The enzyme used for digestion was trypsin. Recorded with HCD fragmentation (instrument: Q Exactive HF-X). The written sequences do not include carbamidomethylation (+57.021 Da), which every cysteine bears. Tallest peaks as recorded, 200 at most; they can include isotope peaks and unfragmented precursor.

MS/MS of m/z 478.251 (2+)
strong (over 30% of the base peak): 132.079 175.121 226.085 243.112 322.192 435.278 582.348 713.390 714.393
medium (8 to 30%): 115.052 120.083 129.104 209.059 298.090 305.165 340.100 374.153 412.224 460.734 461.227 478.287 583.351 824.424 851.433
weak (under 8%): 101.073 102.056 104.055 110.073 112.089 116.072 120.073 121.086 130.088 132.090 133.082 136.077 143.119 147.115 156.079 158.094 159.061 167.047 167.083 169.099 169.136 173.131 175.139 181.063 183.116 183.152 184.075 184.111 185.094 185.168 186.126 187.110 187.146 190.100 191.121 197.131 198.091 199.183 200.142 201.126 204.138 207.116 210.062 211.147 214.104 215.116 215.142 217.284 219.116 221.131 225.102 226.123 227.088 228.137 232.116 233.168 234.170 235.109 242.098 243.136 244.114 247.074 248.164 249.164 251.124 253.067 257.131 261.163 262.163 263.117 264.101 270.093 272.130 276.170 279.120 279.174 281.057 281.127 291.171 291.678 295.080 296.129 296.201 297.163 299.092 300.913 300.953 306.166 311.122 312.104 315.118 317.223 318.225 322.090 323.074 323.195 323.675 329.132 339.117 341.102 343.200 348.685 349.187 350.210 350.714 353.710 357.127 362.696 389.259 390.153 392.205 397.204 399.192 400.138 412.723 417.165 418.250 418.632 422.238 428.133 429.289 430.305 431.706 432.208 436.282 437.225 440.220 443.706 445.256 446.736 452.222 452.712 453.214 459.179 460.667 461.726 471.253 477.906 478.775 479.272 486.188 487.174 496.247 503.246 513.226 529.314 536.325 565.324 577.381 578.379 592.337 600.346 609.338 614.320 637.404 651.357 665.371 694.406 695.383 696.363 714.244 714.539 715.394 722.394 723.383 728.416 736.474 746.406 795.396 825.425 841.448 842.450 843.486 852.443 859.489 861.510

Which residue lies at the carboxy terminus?
Arginine, symbol R.

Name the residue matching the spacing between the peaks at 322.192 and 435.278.
The residue matching the gap of 113.086 is leucine or isoleucine (L/I), residue mass 113.084.

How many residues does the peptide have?
It has 7 residues.

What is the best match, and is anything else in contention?
NQMFLFR (confident)

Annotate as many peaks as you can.
101.073 imm Q
104.055 imm M
112.089 imm R-17
120.083 imm F
121.086 imm F isotope
158.094 y1-17
175.121 y1
215.116 a2
225.102 b2-18
226.085 b2-17
227.088 b2-17 isotope
233.168 int FL-28
234.170 int FL-28 isotope
243.112 b2
244.114 b2 isotope
251.124 int MF-28
261.163 int FL
279.120 int MF
291.678 y4^2+
305.165 y2-17
306.166 y2-17 isotope
322.192 y2
323.195 y2 isotope
348.685 y5-17^2+
349.187 y5-17^2+ isotope
357.127 b3-17
374.153 b3
392.205 int MFL
418.250 y3-17
435.278 y3
436.282 y3 isotope
565.324 y4-17
582.348 y4
583.351 y4 isotope
696.363 y5-17
713.390 y5
714.393 y5 isotope
715.394 y5 2nd isotope
824.424 y6-17
825.425 y6-17 isotope
841.448 y6
842.450 y6 isotope

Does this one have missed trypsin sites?
No site was missed.

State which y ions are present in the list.
y1, y2, y3, y4, y5 and y6.

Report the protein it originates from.
TIGR03943 family protein (ycgQ, A0A1D2K3B0, Brochothrix thermosphacta), residues 210 to 216.

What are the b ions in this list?
b2 and b3.